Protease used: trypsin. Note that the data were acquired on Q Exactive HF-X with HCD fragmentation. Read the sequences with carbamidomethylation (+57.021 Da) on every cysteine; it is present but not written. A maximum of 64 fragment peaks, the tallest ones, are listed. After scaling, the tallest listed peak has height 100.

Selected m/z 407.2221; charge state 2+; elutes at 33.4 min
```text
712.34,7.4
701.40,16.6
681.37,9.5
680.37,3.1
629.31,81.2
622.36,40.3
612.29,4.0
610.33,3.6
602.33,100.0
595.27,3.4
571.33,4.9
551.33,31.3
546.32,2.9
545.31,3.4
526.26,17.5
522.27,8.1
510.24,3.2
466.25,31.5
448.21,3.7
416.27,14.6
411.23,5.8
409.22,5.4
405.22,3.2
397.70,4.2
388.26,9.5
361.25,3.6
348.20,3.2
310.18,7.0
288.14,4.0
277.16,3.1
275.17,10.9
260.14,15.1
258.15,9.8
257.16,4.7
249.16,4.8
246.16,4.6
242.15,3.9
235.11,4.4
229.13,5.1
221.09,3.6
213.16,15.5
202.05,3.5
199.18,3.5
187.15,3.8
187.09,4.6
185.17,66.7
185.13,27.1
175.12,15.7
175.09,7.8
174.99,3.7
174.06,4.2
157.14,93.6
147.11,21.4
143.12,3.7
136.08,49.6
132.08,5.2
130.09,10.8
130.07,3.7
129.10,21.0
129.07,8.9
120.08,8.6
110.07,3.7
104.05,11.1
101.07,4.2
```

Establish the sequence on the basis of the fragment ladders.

Converting the precursor at m/z 407.2221 (2+) to neutral mass gives 812.430 Da.

y fragments, read from the C-terminus, starting with one water and one proton (19.018):
y1 175.12: +156.10 = R
y2 246.16: +71.04 = A
y3 409.22: +163.06 = Y
y4 466.25: +57.03 = G
y5 629.31: +163.06 = Y
The gap from the last y ion to the whole peptide (MH+) is 184.13, which corresponds to a gap, perhaps A + L/I

From the N-terminus, the b series, with one proton (1.007) as its origin:
b2 185.13: +184.12 = a gap, perhaps A + L/I
b3 348.20: +163.07 = Y
b4 405.22: +57.02 = G
Delta mass, final b ion to full peptide (MH+ minus water): 390.21 = an open gap

So far the sequence reads [184.12 Da]YGYAR, with masses in place of the unread parts.

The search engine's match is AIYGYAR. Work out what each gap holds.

184.12: AI, 184.121 by calculation
The whole peptide comes to 812.418 Da, against 812.430 measured.

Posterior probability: 99%
Ion assignments: 136.08 imm. Y | 157.14 a2 | 175.12 y1 | 185.13 b2 | 229.13 y2-NH3 | 246.16 y2 | 348.20 b3 | 405.22 b4 | 409.22 y3 | 466.25 y4 | 612.29 y5-NH3 | 629.31 y5
Likely co-fragmented peptide: LVGEGIAR [z=2] - 213.16 b2 | 416.27 y4 | 545.31 y5 | 602.33 y6 | 701.40 y7